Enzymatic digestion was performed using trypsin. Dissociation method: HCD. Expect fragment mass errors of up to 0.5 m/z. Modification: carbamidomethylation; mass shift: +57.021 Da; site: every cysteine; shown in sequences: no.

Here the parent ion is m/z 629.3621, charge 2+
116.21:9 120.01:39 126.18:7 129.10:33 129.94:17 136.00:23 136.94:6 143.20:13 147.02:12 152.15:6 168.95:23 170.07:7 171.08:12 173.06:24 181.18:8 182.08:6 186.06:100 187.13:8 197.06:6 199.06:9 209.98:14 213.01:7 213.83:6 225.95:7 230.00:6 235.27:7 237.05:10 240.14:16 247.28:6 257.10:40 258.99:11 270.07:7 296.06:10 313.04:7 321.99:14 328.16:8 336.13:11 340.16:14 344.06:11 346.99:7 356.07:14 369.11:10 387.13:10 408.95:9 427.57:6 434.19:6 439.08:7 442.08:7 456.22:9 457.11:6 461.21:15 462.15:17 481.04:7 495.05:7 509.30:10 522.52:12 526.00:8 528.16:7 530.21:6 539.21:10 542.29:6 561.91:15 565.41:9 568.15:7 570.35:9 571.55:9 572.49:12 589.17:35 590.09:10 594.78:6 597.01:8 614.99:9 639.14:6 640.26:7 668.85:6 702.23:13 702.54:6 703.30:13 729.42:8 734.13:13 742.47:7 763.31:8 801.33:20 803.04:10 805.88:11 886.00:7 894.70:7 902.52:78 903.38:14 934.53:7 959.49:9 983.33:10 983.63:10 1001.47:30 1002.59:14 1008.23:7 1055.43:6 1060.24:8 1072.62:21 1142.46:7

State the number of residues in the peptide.
A total of 12 residues.

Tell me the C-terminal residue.
Residue: lysine (K).

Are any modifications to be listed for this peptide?
Negative.

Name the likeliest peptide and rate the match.
GQAVTVLQNTVK 99%

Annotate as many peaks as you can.
129.10 [y1-18] | 147.02 [y1] | 168.95 [b2-17] | 186.06 [b2] | 240.14 [b3-17] | 257.10 [b3] | 328.16 [a4] | 346.99 [y3] | 356.07 [b4] | 439.08 [b5-18] | 461.21 [y4] | 539.21 [b6-17] | 589.17 [y5] | 590.09 [y5 M+1] | 702.23 [y6] | 801.33 [y7] | 902.52 [y8] | 903.38 [y8 M+1] | 1001.47 [y9] | 1002.59 [y9 M+1] | 1055.43 [y10-17] | 1072.62 [y10]

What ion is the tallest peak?
m/z 186.06 represents b2, namely the first 2 residues (GQ), charge 1+.

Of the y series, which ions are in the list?
y1, y3, y4, y5, y6, y7, y8, y9 and y10.

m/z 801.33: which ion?
Identity of m/z 801.33: y7 - the last 7 residues (VLQNTVK), charge 1+.

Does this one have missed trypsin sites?
No, none.